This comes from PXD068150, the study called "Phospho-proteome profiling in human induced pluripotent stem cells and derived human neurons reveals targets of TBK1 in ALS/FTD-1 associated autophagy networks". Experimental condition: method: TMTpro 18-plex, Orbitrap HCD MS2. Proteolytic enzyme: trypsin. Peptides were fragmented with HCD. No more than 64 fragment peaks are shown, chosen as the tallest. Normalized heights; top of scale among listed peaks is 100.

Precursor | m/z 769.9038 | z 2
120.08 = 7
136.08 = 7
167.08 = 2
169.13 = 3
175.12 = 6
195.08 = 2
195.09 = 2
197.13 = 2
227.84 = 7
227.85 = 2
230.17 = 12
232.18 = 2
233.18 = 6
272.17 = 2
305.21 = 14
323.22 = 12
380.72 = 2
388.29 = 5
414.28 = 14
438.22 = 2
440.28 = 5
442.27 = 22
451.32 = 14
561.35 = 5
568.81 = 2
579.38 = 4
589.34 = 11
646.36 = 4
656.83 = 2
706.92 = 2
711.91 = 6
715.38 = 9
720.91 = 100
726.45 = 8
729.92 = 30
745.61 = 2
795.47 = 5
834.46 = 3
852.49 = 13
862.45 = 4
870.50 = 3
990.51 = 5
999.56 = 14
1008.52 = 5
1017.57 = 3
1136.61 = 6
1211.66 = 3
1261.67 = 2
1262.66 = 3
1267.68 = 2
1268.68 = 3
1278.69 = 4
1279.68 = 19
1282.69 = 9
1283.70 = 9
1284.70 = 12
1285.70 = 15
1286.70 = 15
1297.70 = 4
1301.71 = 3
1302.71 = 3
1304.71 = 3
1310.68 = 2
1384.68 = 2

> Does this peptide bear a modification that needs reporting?
Yes (a TMTpro tag on the N-terminus, phosphorylation on S4 and a TMTpro tag on K7).

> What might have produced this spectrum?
{"(+304.21)-HFGS(+79.97)FQK(+304.21)": "99%"}

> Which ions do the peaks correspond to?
[(120.08, "imm. F"), (305.21, "tag ion"), (414.28, "a1"), (438.22, "y4-18(2+)"), (442.27, "b1"), (451.32, "y1"), (561.35, "a2"), (579.38, "y2"), (589.34, "b2"), (646.36, "b3"), (715.38, "b4-98"), (720.91, "precursor-98(2+)"), (726.45, "y3"), (795.47, "y4-98"), (852.49, "y5-98"), (862.45, "b5-98"), (990.51, "b6-98"), (999.56, "y6-98")]

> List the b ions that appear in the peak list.
b1, b2 and b3.